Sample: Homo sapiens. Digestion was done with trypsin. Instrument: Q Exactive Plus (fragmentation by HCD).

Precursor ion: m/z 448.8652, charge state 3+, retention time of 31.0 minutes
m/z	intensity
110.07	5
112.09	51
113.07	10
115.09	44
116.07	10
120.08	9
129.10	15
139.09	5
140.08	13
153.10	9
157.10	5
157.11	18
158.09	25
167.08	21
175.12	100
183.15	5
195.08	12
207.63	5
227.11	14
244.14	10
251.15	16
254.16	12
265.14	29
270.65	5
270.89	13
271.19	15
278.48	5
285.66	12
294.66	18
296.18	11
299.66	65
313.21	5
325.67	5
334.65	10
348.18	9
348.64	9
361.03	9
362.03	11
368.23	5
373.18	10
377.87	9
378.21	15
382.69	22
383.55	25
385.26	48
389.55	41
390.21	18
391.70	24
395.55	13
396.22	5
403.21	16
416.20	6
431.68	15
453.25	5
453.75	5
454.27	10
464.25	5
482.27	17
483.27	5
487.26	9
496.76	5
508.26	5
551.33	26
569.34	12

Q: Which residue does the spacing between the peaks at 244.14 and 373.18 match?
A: That is a gap of 129.04, so it matches glutamate (E) (residue mass 129.04).

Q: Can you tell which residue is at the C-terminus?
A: That is arginine (R).

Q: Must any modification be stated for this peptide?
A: Yes, namely phosphorylation on S5 and phosphorylation on S7.

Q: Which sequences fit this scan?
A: SRERS(+79.97)PS(+79.97)PLR
Certainty: 0.99

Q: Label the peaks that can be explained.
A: 175.12 y1; 299.66 b5-H3PO4^2; 112.09 Imm-R-NH3; 385.26 y3; 265.14 b4^2; 551.33 y5-H3PO4; 158.09 y1-NH3; 157.11 y1-H2O; 431.68 b7-H3PO4^2; 227.11 b2-NH3; 244.14 b2; 373.18 b3; 454.27 y4-H3PO4; 348.18 b6-H3PO4^2; 348.64 b5^2; 416.20 p-H3PO4^3; 368.23 y3-NH3

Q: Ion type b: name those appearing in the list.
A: b2, b3, b4 and b5.